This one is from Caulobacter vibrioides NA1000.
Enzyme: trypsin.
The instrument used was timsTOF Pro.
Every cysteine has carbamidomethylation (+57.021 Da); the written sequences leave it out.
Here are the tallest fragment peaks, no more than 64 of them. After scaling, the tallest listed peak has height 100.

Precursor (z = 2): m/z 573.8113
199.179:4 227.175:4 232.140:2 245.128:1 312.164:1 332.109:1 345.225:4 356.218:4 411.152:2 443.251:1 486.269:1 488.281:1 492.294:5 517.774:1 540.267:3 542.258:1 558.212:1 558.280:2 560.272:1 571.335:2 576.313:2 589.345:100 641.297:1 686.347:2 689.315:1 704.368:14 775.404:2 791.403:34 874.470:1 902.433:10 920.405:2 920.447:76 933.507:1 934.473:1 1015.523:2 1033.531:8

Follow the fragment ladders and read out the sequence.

With a charge of 2+, the precursor at m/z 573.8113 amounts to 1145.608 Da as a neutral molecule.

y series, read from the C-terminus, beginning at water plus a proton (19.018):
y2 232.140: +213.122 = a gap, perhaps G + R, or N + V
y3 345.225: +113.085 = L/I
y4 492.294: +147.069 = F
y5 589.345: +97.051 = P
y6 704.368: +115.023 = D
y7 791.403: +87.035 = S
y8 920.447: +129.044 = E
y9 1033.531: +113.084 = L/I
The last y ion falls 113.08 short of MH+, which corresponds to L/I

b ladder (N-terminus first), start = proton (1.007):
b2 227.175: +226.168 = possibly L/I + L/I
b3 356.218: +129.043 = E
b4 443.251: +87.033 = S
b5 558.280: +115.029 = D

Together the steps give LLESDPFL[gap 213.122], with each open stretch written as its mass. Leu and Ile weigh the same, so both are written L.

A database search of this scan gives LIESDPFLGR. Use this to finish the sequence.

GR weighs 213.123, for the gap of 213.122.
Peptide mass: 1145.608 Da (calculated).

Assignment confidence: secure
Annotated peaks: 199.18 [a2], 227.18 [b2], 232.14 [y2], 245.13 [internal-PF], 332.11 [internal-ESD], 345.23 [y3], 356.22 [b3], 443.25 [b4], 492.29 [y4], 540.27 [b5-H2O], 558.28 [b5], 589.35 [y5], 704.37 [y6], 791.40 [y7], 902.43 [y8-H2O], 920.45 [y8], 1015.52 [y9-H2O], 1033.53 [y9]